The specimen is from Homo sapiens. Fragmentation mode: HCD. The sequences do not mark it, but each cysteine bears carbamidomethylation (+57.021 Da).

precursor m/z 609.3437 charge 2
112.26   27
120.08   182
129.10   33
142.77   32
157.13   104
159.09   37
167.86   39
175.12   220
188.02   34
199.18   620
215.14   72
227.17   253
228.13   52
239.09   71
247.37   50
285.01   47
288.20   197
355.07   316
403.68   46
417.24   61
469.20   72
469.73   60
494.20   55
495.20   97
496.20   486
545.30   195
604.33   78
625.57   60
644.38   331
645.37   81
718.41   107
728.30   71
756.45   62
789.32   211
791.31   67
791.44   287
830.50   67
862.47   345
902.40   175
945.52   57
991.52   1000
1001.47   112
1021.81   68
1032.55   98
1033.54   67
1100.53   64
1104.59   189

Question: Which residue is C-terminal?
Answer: Arginine, R.

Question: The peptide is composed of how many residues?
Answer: Number of residues: 10.

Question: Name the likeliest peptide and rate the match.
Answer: IIEAFVQELR
Estimated confidence: highly likely

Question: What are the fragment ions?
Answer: immonium F 120.08; y1 175.12; a2 199.18; b2 227.17; internal VQ 228.13; y2 288.20; y3 417.24; y4 545.30; y5 644.38; y6 791.44; y7 862.47; y8 991.52; y9 1104.59

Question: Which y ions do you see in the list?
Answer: y1, y2, y3, y4, y5, y6, y7, y8 and y9.